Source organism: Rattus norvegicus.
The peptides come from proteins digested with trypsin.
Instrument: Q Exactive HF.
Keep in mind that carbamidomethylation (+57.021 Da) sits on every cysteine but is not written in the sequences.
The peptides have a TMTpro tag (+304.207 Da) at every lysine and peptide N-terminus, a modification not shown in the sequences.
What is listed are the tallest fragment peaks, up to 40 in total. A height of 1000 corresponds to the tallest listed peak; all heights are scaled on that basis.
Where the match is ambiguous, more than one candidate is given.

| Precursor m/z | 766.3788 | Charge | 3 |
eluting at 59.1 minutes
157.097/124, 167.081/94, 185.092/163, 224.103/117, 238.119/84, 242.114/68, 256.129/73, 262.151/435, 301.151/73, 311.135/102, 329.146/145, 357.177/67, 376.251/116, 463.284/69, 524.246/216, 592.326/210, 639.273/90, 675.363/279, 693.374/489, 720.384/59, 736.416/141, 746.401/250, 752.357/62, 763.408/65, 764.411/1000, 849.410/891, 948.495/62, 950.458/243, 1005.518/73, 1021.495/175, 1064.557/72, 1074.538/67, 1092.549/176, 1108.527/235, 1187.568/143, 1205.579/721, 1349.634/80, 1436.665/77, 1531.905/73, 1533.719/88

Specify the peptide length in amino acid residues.
The peptide is 20 residues long.

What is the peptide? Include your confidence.
ASETAPSGSPSATPLDFDSR
Confidence in the match: near certain

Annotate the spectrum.
mz,ion
157.097,int. PS-CO
167.081,int. PS-H2O
185.092,int. PS
224.103,int. PSG-H2O
238.119,int. APS-H2O
242.114,int. PSG
256.129,int. APS
262.151,y_2
311.135,y_5-H2O++
329.146,int. PSGS
357.177,int. TAPS
376.251,b_1
463.284,b_2
524.246,y_4
592.326,b_3
639.273,y_5
675.363,b_4-H2O
693.374,b_4
736.416,a_5
746.401,b_5-H2O
752.357,y_6
764.411,b_5
849.410,y_7
948.495,b_7
950.458,y_8
1005.518,b_8
1021.495,y_9
1064.557,a_9
1074.538,b_9-H2O
1092.549,b_9
1108.527,y_10
1187.568,y_11-H2O
1205.579,y_11
1349.634,y_13
1436.665,y_14
1533.719,y_15

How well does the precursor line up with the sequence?
The theoretical value, m/z 766.3787, yields a relative error of +0.1 ppm.

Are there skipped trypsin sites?
It has none.

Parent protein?
Eukaryotic translation initiation factor 4 gamma, 3 (Predicted), isoform CRA_b (Eif4g3_predicted, A6ITF6), residues 1079 to 1098; number of other genes with the same peptide: 1.

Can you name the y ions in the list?
y2, y4, y5, y6, y7, y8, y9, y10, y11, y13, y14 and y15.